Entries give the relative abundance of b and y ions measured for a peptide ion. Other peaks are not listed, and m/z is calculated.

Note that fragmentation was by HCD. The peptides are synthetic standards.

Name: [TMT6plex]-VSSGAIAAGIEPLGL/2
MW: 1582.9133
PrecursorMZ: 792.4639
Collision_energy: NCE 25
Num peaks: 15
189.1234 2 y2+
302.2074 6 y3+
329.2386 1 b1+
399.2602 100 y4+
528.3028 12 y5+
631.3613 4 b5+
698.4083 2 y7+
744.4453 15 b6+
769.4454 3 y8+
815.4824 18 b7+
840.4825 2 y9+
886.5195 20 b8+
943.5410 18 b9+
1056.6251 24 b10+
1185.6677 83 b11+

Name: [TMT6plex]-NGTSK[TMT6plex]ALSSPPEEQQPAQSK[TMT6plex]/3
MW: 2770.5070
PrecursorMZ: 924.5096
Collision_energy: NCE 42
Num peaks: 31
344.2131 15 b1+
376.2757 36 y1+
380.2318 3 y5++
401.2346 6 b2+
463.3078 53 y2+
473.7897 19 b5++
502.2823 8 b3+
509.3083 37 b6++
565.8503 33 b7++
589.3143 7 b4+
591.3663 30 y3+
609.3663 35 b8++
652.8824 35 b9++
662.4034 24 y4+
701.4088 3 b10++
734.3857 4 y11++
759.4562 100 y5+
814.4564 6 b12++
878.9777 7 b13++
887.5148 7 y6+
943.0070 3 b14++
946.5722 13 b5+
1007.0363 2 b15++
1015.5734 5 y7+
1017.6093 15 b6+
1130.6934 12 b7+
1144.6160 2 y8+
1217.7255 7 b8+
1304.7574 7 b9+
1370.7113 3 y10+
1467.7640 3 y11+

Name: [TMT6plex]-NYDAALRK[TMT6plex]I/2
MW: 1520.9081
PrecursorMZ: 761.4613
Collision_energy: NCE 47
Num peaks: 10
344.2131 68 b1+
450.8132 11 y6++
489.3598 34 y2+
507.2765 18 b2+
622.3034 100 b3+
645.4609 6 y3+
693.3405 33 b4+
764.3776 36 b5+
877.4617 18 b6+
900.6192 41 y6+

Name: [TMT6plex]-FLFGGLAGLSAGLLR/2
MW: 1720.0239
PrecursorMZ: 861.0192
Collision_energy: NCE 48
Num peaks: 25
175.1190 58 y1+
288.2030 7 y2+
365.2345 1 y7++
377.2386 100 b1+
458.3085 7 y4+
490.3227 42 b2+
514.3166 4 y11++
529.3456 7 y5+
616.3777 5 y6+
637.3911 14 b3+
694.4125 16 b4+
729.4617 2 y7+
751.4340 58 b5+
786.4832 5 y8+
857.5203 5 y9+
864.5181 25 b6+
935.5552 13 b7+
970.6044 1 y10+
992.5767 20 b8+
1027.6259 3 y11+
1084.6473 7 y12+
1105.6608 2 b9+
1192.6927 1 b10+
1231.7157 5 y13+
1344.7998 3 y14+

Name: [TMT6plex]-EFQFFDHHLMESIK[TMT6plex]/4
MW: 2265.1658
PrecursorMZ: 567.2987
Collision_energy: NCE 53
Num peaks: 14
359.2128 100 b1+
376.2757 99 y1+
489.3598 14 y2+
506.2812 43 b2+
576.3918 13 y3+
590.7849 2 b7++
634.3398 38 b3+
705.4344 3 y4+
781.4082 11 b4+
836.4749 2 y5+
928.4766 4 b5+
949.5590 1 y6+
1043.5035 20 b6+
1180.5625 2 b7+

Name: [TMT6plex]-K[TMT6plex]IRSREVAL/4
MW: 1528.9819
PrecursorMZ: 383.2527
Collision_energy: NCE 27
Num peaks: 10
132.1019 73 y1+
203.1390 20 y2+
286.2093 22 b3+++
294.2177 4 b1++
367.2537 22 b5+++
410.2679 57 b6+++
443.2906 43 b7+++
466.9697 100 b8+++
472.2878 6 y8++
674.3832 8 y6+

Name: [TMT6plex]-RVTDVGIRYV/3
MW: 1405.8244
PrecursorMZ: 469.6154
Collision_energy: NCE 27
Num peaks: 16
118.0863 3 y1+
193.6393 3 b1++
243.1735 2 b2++
281.1496 5 y2+
293.6974 2 b3++
351.2108 100 b4++
353.7159 1 y6++
400.7450 6 b5++
429.2558 8 b6++
485.7978 9 b7++
550.3348 3 y4+
563.8483 1 b8++
607.3562 26 y5+
706.4246 30 y6+
821.4516 2 y7+
922.4993 1 y8+

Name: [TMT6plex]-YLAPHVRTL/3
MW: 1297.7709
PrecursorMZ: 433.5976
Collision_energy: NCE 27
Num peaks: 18
132.1019 2 y1+
233.1496 2 y2+
313.1927 17 y5++
361.7190 66 y6++
389.2507 12 y3+
393.2336 22 b1+
397.2376 3 y7++
406.2368 17 b5++
453.7796 1 y8++
455.7710 2 b6++
488.3191 59 y4+
506.3176 51 b2+
533.8216 1 b7++
577.3547 100 b3+
625.3780 40 y5+
674.4075 5 b4+
722.4308 24 y6+
793.4679 2 y7+

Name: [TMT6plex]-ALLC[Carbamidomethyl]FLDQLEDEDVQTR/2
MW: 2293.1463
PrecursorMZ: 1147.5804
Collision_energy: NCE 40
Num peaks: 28
175.1190 26 y1+
276.1666 9 y2+
301.2073 100 b1+
404.2252 11 y3+
414.2914 95 b2+
503.2936 98 y4+
527.3754 51 b3+
618.3206 17 y5+
687.4061 44 b4+
747.3632 51 y6+
834.4745 29 b5+
862.3901 16 y7+
947.5586 13 b6+
991.4327 8 y8+
1062.5856 32 b7+
1104.5167 9 y9+
1190.6440 12 b8+
1232.5753 27 y10+
1303.7281 3 b9+
1347.6023 12 y11+
1432.7708 2 b10+
1460.6864 8 y12+
1547.7977 3 b11+
1607.7548 7 y13+
1767.7854 7 y14+
1791.8672 2 b13+
1880.8695 4 y15+
1993.9535 2 y16+

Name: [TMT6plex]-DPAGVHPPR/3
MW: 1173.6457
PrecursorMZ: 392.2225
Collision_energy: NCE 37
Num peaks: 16
175.1190 54 y1+
185.1159 3 y3++
253.6453 6 y4++
272.1717 17 y2+
345.1971 56 b1+
367.2088 1 y7++
369.2245 76 y3+
442.2499 16 b2+
506.2834 15 y4+
513.2870 19 b3+
570.3085 100 b4+
605.3518 2 y5+
662.3733 6 y6+
669.3769 22 b5+
733.4104 4 y7+
830.4631 1 y8+

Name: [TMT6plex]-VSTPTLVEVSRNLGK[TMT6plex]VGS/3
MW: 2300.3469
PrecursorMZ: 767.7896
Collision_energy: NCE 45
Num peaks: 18
329.2386 100 b1+
416.2707 86 b2+
517.3184 81 b3+
619.3976 9 y4+
623.3774 13 y10++
676.4191 31 y5+
715.4188 63 b5+
789.5032 14 y6+
828.5028 45 b6+
893.0252 6 y15++
903.5461 12 y7+
927.5712 11 b7+
987.0651 5 y17++
1056.6139 11 b8+
1146.6792 4 y9+
1245.7477 3 y10+
1374.7903 4 y11+
1473.8586 4 y12+

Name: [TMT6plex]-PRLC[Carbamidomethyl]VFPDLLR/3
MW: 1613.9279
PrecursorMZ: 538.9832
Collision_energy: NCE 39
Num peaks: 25
175.1190 47 y1+
242.1657 8 b2++
288.2030 3 y2+
298.7077 2 b3++
307.1870 9 y5++
378.7230 13 b4++
380.7213 2 y6++
401.2871 54 y3+
428.2572 13 b5++
501.7914 25 b6++
516.3140 8 y4+
550.3178 2 b7++
596.4081 1 b3+
607.8313 100 b8++
613.3668 42 y5+
664.3734 11 b9++
720.9153 4 b10++
756.4388 2 b4+
760.4352 11 y6+
855.5072 4 b5+
859.5036 4 y7+
1002.5756 3 b6+
1019.5342 2 y8+
1132.6183 2 y9+
1214.6553 4 b8+

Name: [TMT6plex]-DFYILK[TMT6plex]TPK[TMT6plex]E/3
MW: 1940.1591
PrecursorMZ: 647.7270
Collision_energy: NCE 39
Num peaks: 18
345.1971 100 b1+
492.2656 30 b2+
505.3183 27 y2+
530.8420 17 y5++
587.3840 20 y6++
602.3711 90 y3+
619.8811 33 b6++
643.9260 10 y7++
655.3289 57 b3+
670.4049 17 b7++
703.4188 43 y4+
725.4577 13 y8++
768.4130 43 b4+
798.9919 13 y9++
881.4970 23 b5+
1060.6766 7 y5+
1173.7607 3 y6+
1238.7549 3 b6+

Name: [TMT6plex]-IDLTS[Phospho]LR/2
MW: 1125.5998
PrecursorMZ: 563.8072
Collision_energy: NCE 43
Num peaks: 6
175.1190 81 y1+
288.2030 25 y2+
343.2543 27 b1+
458.2812 100 b2+
571.3653 39 b3+
672.4130 5 b4+